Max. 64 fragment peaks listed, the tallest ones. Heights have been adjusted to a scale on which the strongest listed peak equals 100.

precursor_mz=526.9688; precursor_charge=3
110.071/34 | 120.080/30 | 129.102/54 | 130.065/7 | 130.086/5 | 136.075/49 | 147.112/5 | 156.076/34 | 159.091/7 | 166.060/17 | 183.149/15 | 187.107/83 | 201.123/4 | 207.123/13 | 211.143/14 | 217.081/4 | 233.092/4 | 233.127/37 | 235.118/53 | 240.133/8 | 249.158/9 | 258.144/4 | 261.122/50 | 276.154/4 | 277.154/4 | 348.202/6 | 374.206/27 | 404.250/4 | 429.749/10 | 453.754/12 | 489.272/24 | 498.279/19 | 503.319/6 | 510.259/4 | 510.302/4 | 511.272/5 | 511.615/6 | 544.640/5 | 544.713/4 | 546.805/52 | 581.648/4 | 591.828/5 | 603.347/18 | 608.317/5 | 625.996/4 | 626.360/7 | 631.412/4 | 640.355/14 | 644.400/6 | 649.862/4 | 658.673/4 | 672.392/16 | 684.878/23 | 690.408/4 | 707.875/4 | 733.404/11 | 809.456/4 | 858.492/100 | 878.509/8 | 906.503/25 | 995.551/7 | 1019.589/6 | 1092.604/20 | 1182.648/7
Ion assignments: {"y_2 +PA": 187.107, "y_6": 690.408, "y_8 +PA": 858.492, "y_8 2+": 429.749, "y_9 +H": 995.551, "y_9 2+": 498.279, "y_10 +P": 1092.604, "y_10 2+": 546.805, "y_11 2+ +L": 603.347, "y_12 2+ +Y": 684.878, "y_13 2+ +P": 733.404, "y_13 3+": 489.272, "b_2 +LP": 211.143, "b_3 +Y": 374.206, "a_2": 183.149, "int. PH-CO": 207.123, "int. PY-CO": 233.127, "int. PH": 235.118, "int. YL-CO": 249.158, "int. PY": 261.122, "int. YL": 277.154, "int. LPH": 348.202, "int. PYLPH": 608.317, "int. PARPLH": 672.392, "immonium H": 110.071, "immonium Y": 136.075}
Candidate sequences:
1. LPYLPHPARPLHPA, probability 95%
Modified residues: none
Chemical formula: C76H115N21O16
Theoretical neutral mass: 1577.8831 Da
Share of listed intensity explained: 67%
Source protein: Taperin (TPRN, Q4KMQ1)
Position in protein: 472-485
Organism: Homo sapiens

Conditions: Material from Homo sapiens was analysed. Recorded for this sample: material: tumor tissue; clinical group: clear cell renal cell carcinoma; extract: HLA class II peptides (Tü39 and L243 immunoprecipitation). The samples were not digested with a protease. Mass spectrometer: LTQ Orbitrap. Fragmentation method: HCD.